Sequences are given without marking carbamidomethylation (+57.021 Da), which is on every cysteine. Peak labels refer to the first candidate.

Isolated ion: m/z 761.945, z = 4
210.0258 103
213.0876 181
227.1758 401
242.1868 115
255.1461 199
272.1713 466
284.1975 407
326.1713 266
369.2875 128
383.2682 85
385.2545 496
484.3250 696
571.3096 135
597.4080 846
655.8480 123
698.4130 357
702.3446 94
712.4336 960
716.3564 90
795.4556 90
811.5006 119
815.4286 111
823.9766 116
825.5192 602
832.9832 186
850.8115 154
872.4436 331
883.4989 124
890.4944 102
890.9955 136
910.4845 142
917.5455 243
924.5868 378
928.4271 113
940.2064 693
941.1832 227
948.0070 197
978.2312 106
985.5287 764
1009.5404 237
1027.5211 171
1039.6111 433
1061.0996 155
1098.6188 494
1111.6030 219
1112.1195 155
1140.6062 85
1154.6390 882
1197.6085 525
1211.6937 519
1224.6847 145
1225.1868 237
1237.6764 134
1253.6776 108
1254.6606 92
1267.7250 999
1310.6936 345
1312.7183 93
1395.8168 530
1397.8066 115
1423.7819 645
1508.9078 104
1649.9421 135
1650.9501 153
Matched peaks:
y2 +PR 272.1713
y3 +I 385.2545
y4 +V 484.3250
y6 +DL 712.4336
y7 +I 825.5192
y8 +V 924.5868
y9 +D 1039.6111
y10 +D 1154.6390
y11 +L 1267.7250
y12 +K 1395.8168
y12^2 698.4130
y13 +L 1508.9078
y14^2 +L 811.5006
y16^2 +PD 917.5455
y23^3 883.4989
y25^3 +GL 940.2064
b2 +LI 227.1758
b3 +G 284.1975
b10 1098.6188
b11 +I 1211.6937
b13 +PD 1423.7819
b15 +LL 1649.9421
b19^2 1061.0996
b22^2 +VID 1224.6847
y2-NH3 255.1461
int. PD 213.0876
int. LK 242.1868
int. IPD 326.1713
int. IGLV 383.2682
b22^2 iso1 1225.1868
b15 iso1 1650.9501
Assignment: LIGLVTSREEIPDLLKLDDVIDLVIPR
Confidence in the match: confident
Chemical formula: C138H238N34O42; Theoretical neutral mass: 3043.7533 Da; Explained intensity: 65%; Bond coverage: 18 of 26; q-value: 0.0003; Order taken from the database: V5-E10, P12-D13, P26-R27

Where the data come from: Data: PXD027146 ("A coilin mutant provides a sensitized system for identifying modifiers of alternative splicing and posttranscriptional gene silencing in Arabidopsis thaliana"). Species: Arabidopsis thaliana. Conditions of this sample: strain: Col-0; material: seedlings; time: 2 weeks old. The peptides come from proteins digested with trypsin. Fragment spectra were generated by HCD and measured on Q Exactive.